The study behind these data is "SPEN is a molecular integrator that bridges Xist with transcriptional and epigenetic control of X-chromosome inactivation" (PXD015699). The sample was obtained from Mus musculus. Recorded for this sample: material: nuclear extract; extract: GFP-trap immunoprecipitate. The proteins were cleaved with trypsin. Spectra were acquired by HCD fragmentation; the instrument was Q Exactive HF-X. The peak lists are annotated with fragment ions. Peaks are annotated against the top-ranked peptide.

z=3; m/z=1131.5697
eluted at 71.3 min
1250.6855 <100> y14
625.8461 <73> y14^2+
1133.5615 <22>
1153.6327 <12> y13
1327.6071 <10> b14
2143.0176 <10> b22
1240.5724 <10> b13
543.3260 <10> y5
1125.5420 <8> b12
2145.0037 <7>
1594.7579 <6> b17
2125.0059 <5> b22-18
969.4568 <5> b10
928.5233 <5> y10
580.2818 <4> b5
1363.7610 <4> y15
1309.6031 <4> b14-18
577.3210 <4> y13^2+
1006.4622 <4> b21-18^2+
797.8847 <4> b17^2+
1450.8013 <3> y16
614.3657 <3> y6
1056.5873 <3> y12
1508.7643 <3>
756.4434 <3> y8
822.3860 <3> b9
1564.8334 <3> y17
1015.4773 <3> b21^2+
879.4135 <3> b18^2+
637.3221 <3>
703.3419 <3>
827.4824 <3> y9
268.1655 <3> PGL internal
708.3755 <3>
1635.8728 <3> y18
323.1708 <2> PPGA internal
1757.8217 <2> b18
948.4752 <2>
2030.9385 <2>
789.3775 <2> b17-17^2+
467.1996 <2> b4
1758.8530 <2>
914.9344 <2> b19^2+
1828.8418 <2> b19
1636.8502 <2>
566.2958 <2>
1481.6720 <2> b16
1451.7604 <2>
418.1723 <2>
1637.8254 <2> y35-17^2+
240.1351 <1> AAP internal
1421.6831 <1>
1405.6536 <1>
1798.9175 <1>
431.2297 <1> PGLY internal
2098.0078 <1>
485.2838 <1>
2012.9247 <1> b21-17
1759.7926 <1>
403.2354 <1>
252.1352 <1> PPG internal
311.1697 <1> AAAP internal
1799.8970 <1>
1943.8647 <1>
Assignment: TNNHIGGGAFGVDSPGLYANSLPPGATAAAAPGTLR (confident, 99%)
PTMs: none
Molecular formula: C148H230N44O48
Calculated mass: 3391.6909 Da
Mass error: -1.1 ppm
Explained intensity: 84%
Bonds covered: 21 of 35
Observed mass: 3391.687 Da